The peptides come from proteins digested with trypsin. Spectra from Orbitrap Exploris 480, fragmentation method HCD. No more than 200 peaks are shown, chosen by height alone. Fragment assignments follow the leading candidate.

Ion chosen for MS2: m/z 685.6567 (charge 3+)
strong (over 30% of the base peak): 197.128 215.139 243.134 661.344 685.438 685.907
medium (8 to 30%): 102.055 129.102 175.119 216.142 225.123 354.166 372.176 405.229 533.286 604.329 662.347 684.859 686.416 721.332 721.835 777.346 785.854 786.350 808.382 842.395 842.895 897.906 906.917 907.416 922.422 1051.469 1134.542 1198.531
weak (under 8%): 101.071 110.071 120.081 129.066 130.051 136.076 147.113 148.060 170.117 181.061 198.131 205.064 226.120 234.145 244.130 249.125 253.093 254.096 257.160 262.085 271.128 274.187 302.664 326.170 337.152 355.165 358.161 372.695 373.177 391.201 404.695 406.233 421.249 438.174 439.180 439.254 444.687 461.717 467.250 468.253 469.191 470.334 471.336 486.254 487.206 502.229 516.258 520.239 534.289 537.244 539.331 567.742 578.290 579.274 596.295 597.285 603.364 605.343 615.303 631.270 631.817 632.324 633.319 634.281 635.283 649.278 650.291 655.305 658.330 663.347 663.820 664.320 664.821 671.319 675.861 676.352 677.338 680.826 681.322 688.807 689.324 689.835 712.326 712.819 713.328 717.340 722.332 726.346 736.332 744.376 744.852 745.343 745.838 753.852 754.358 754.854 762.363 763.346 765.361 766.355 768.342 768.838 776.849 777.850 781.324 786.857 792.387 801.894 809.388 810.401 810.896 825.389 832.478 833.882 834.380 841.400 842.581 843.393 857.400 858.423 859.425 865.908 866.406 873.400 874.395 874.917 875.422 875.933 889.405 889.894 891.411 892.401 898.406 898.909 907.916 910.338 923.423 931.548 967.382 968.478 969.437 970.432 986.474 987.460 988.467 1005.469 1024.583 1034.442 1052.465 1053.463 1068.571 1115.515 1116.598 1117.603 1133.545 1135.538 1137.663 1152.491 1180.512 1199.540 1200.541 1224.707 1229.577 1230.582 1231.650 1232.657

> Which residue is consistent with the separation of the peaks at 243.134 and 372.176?
Gap: 129.042 | Match: glutamate (E) | Residue mass: 129.043

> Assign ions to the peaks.
175.119 [y1 +R]; 274.187 [y2 +V]; 405.229 [y3 +M]; 533.286 [y4 +Q]; 604.329 [y5 +A]; 302.664 [y5 2+]; 661.344 [y6 +G]; 808.382 [y7 +M[Oxidation]]; 404.695 [y7 2+]; 922.422 [y8 +N]; 461.717 [y8 2+]; 1051.469 [y9 +E]; 1198.531 [y10 +F]; 663.820 [y11 2+ +K]; 721.332 [y12 2+ +D]; 785.854 [y13 2+ +E]; 842.395 [y14 2+ +L]; 906.917 [y15 2+ +E]; 243.134 [b2 +EI]; 372.176 [b3 +E]; 1133.545 [b9]; 257.160 [y2-NH3]; 516.258 [y4-NH3]; 372.695 [y7-CH4SO 2+]; 858.423 [y8-CH4SO]; 1034.442 [y9-NH3]; 1134.542 [y10-CH4SO]; 1180.512 [y10-H2O]; 631.817 [y11-CH4SO 2+]; 655.305 [y11-NH3 2+]; 712.326 [y12-H2O 2+]; 712.819 [y12-NH3 2+]; 753.852 [y13-CH4SO 2+]; 776.849 [y13-H2O 2+]; 777.346 [y13-NH3 2+]; 810.401 [y14-CH4SO 2+]; 833.882 [y14-NH3 2+]; 874.917 [y15-CH4SO 2+]; 897.906 [y15-H2O 2+]; 225.123 [b2-H2O]; 354.166 [b3-H2O]; 467.250 [b4-H2O]; 596.295 [b5-H2O]; 986.474 [b8-H2O]; 987.460 [b8-NH3]; 1115.515 [b9-H2O]; 1229.577 [b10-H2O]; 688.807 [b11-H2O 2+]; 102.055 [a1]; 215.139 [a2]; 664.320 [precursor-CH4SO 3+]; 129.066 [internal GA]; 205.064 [internal M[Oxidation]G]; 244.130 [internal DK]; 262.085 [internal NM[Oxidation]]; 358.161 [internal LED]; 391.201 [internal DKF]; 486.254 [internal LEDK]; 487.206 [internal ELED]; 520.239 [internal EDKF]; 101.071 [imm. Q]; 120.081 [imm. F]; 216.142 [a2 13C]; 373.177 [b3 13C]; 406.233 [y3 13C]; 468.253 [b4-H2O 13C]; 534.289 [y4 13C]; 632.324 [y11-CH4SO 2+ 13C]; 662.347 [y6 13C]; 663.347 [y6 13C2]; 721.835 [y12 2+ 13C]; 722.332 [y12 2+ 13C2]; 754.358 [y13-CH4SO 2+ 13C]; 754.854 [y13-CH4SO 2+ 13C2]; 777.850 [y13-NH3 2+ 13C]; 786.350 [y13 2+ 13C]; 786.857 [y13 2+ 13C2]; 809.388 [y7 13C]; 810.896 [y14-CH4SO 2+ 13C]; 834.380 [y14-NH3 2+ 13C]; 842.895 [y14 2+ 13C]; 843.393 [y14 2+ 13C2]; 859.425 [y8-CH4SO 13C]; 875.422 [y15-CH4SO 2+ 13C]; 898.406 [y15-H2O 2+ 13C]; 898.909 [y15-H2O 2+ 13C2]; 907.416 [y15 2+ 13C]; 907.916 [y15 2+ 13C2]; 923.423 [y8 13C]; 988.467 [b8-NH3 13C]; 1052.465 [y9 13C]; 1053.463 [y9 13C2]; 1135.538 [y10-CH4SO 13C]; 1199.540 [y10 13C]; 1200.541 [y10 13C2]; 1230.582 [b10-H2O 13C]

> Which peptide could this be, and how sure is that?
EIELEDKFENM[Oxidation]GAQMVR (very strong, 99%)